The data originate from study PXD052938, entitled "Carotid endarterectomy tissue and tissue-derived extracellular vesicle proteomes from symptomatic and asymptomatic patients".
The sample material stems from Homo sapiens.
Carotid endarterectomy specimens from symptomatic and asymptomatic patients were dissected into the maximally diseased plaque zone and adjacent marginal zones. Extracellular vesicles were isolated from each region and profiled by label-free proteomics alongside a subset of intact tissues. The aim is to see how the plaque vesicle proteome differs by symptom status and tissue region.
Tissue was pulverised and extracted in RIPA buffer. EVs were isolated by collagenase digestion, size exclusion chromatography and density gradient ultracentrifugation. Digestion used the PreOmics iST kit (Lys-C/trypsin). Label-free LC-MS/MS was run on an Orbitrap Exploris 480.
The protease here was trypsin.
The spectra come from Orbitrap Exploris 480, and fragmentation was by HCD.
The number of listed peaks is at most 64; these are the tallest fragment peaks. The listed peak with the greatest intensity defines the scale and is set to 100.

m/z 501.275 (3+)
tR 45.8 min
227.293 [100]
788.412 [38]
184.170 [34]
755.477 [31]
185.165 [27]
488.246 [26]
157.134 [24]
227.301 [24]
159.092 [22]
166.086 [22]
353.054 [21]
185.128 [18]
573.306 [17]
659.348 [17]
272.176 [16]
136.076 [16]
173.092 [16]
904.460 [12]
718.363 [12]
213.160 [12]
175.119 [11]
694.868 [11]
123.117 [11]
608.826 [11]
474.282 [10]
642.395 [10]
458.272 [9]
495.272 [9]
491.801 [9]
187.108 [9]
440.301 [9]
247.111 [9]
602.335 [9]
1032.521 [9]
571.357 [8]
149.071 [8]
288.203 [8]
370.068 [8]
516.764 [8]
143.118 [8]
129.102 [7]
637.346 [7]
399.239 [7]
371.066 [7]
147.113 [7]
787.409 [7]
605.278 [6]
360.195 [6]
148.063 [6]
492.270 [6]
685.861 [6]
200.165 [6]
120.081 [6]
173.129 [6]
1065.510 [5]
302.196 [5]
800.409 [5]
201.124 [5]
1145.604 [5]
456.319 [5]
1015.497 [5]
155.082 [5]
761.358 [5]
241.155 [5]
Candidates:
  LATALQK(cm)LEEAEK (medium)
Measured neutral mass: 1500.803 Da
Identified fragments:
129.10,y1-H2O
147.11,y1
157.13,a2
185.13,b2
495.27,precursor-H2O³⁺
516.76,y8²⁺
573.31,y9²⁺
605.28,y5
608.83,y10²⁺
659.35,y11²⁺
685.86,y12-H2O²⁺
694.87,y12²⁺
718.36,y6
904.46,y7
1015.50,y8-NH3
1032.52,y8
1145.60,y9